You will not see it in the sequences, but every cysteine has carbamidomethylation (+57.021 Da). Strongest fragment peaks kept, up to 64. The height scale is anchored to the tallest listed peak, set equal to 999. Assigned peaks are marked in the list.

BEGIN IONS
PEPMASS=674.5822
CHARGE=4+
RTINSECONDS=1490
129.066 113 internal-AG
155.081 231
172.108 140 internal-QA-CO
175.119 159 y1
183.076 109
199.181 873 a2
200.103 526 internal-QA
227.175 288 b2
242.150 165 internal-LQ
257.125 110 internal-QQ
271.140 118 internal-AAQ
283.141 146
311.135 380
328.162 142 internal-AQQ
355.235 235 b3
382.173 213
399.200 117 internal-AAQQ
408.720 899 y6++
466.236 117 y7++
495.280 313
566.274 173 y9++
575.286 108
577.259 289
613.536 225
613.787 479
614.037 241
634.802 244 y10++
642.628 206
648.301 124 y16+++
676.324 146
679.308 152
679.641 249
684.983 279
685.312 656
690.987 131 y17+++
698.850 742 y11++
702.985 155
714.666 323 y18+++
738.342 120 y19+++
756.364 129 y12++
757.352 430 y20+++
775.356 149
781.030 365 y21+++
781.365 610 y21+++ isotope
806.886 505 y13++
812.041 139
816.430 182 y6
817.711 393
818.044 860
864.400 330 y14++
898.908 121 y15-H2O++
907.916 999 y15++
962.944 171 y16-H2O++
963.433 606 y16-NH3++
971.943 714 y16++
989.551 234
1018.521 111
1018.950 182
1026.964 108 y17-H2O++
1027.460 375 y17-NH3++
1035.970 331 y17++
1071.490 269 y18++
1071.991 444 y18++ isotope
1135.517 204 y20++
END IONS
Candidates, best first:
1) LLQAGAAQQSDTDKHAEDERENLR [firm]
Mods: none | Intensity explained: 66% | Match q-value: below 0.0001 | Protein: Uncharacterized protein (TGME49_254300, S8FDG7) | Organism: Toxoplasma gondii | Order not shown by the fragments: A16-E17, E19-L23

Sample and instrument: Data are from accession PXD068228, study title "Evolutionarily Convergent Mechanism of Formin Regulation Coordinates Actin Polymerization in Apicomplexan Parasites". The biological source of the sample is Toxoplasma gondii ME49. The sample: strain: ME49; extract: in-gel tryptic digest. The proteins underwent trypsin digestion. Acquisition instrument: Orbitrap Eclipse.